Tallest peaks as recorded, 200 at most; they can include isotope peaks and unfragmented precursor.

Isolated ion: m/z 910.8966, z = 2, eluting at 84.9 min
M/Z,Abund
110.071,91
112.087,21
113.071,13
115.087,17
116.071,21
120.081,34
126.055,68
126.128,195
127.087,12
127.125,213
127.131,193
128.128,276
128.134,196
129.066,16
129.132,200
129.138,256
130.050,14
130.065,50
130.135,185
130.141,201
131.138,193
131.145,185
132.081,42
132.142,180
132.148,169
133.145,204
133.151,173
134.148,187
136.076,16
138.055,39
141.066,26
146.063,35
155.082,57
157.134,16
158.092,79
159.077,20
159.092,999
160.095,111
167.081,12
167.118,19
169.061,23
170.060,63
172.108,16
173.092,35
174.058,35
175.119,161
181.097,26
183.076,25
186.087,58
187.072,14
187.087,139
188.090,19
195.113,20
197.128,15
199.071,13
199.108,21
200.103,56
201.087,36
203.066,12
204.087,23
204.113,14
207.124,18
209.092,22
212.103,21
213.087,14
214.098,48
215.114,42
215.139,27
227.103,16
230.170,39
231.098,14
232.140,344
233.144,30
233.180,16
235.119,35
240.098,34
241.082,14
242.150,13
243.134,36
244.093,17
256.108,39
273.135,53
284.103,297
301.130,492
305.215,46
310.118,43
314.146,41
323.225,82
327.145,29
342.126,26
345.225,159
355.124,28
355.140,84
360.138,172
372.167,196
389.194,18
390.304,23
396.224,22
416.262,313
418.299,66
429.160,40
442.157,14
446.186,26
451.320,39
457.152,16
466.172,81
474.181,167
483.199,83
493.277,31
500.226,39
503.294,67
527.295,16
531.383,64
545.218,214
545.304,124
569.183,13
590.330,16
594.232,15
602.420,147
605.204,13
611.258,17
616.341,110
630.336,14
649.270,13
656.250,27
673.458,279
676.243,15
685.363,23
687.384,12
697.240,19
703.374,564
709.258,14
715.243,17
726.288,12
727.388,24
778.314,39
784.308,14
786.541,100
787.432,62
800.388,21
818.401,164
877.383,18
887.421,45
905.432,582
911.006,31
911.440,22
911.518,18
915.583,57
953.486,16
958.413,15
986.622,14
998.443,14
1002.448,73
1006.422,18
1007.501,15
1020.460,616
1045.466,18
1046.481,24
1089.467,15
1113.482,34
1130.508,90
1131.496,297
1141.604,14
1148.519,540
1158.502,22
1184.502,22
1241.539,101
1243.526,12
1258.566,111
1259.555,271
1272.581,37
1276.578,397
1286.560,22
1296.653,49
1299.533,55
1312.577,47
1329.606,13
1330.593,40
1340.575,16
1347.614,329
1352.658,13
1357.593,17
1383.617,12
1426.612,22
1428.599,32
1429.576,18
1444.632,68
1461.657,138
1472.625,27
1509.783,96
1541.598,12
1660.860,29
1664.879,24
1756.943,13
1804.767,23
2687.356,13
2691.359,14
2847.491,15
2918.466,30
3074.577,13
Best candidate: [Acetyl]-MWNAQQDSDSAEALGR
Probability: 99%
Runners-up: none found
Mods: acetylation on the N-terminus
Chemical formula: C74H113N23O29S
Precursor error: -0.5 ppm
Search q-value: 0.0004
Protein's organism: Rattus norvegicus
Neutral mass: 1819.779 Da
Interpreted peaks: y1 at 175.119, y2 at 232.140, y3 at 345.225, y4 at 416.262, y5 at 545.304, y6 at 616.341, y7 at 703.374, y8 at 818.401, y9 at 905.432, y10 at 1020.460, y11 at 1148.519, y12 at 1276.578, y13 at 1347.614, y14 at 1461.657, b1 at 174.058, b2 at 360.138, b3 at 474.181, b4 at 545.218, y1-NH3 at 158.092, y2-NH3 at 215.114, y5-H2O at 527.295, y7-H2O at 685.363, y8-H2O at 800.388, y9-H2O at 887.421, y10-H2O at 1002.448, y11-H2O at 1130.508, y11-NH3 at 1131.496, y12-H2O at 1258.566, y12-NH3 at 1259.555, y13-H2O at 1329.606, y13-NH3 at 1330.593, y14-NH3 at 1444.632, b2-H2O at 342.126, b3-NH3 at 457.152, b5-NH3 at 656.250, b6-NH3 at 784.308, a1 at 146.063, a3 at 446.186, internal SA-H2O at 141.066, internal SA at 159.077, internal AQ-CO at 172.108, internal AE-CO at 173.092, internal AE-H2O at 183.076, internal NA at 186.087, internal AQ at 200.103, internal AE at 201.087, internal DS at 203.066, internal ALG at 242.150, internal QD at 244.093, internal WN-CO at 273.135, internal WN at 301.130, internal NAQ at 314.146, internal WNA at 372.167, internal WNAQ at 500.226, R-NH3 immonium at 112.087, W immonium at 159.092, reporter ion at 126.128, reporter ion at 127.125, reporter ion at 127.131, reporter ion at 128.128, reporter ion at 128.134, reporter ion at 129.132, reporter ion at 129.138, reporter ion at 130.135, reporter ion at 130.141, reporter ion at 131.138, reporter ion at 131.145, reporter ion at 132.142, reporter ion at 132.148, reporter ion at 133.145, reporter ion at 133.151, reporter ion at 134.148, W immonium isotope at 160.095, y2 isotope at 233.144

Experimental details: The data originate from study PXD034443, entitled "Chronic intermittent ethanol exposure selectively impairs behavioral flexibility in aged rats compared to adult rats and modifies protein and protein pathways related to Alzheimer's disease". The sample comes from Rattus norvegicus. Sample details: material: hippocampus; time: young adult (8 weeks old at start); tmt mix: ethanol gavage and water gavage rats; fraction: 1. The digestion used trypsin. Recorded on Q Exactive HF.